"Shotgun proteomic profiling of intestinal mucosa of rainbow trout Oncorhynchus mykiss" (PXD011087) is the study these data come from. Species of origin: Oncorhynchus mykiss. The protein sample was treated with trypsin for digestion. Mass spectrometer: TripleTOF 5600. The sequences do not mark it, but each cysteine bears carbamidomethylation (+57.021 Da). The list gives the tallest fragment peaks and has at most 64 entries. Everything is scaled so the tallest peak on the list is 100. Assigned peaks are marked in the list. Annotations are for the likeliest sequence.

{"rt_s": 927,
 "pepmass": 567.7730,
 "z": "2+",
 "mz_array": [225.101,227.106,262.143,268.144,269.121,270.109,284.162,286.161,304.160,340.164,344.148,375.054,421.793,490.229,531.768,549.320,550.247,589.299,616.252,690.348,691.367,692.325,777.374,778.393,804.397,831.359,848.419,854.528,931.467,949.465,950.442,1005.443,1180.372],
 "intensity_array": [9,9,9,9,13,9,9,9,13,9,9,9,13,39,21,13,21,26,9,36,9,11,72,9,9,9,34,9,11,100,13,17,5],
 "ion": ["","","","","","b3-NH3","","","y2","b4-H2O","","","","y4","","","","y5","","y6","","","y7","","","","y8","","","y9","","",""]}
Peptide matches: {"GQTASTVGEER": 0.99}
Chemical formula: C44H75N15O20
Calculated mass: 1133.5313 Da
Mass error: +0.1 ppm
Intensity explained: 57%
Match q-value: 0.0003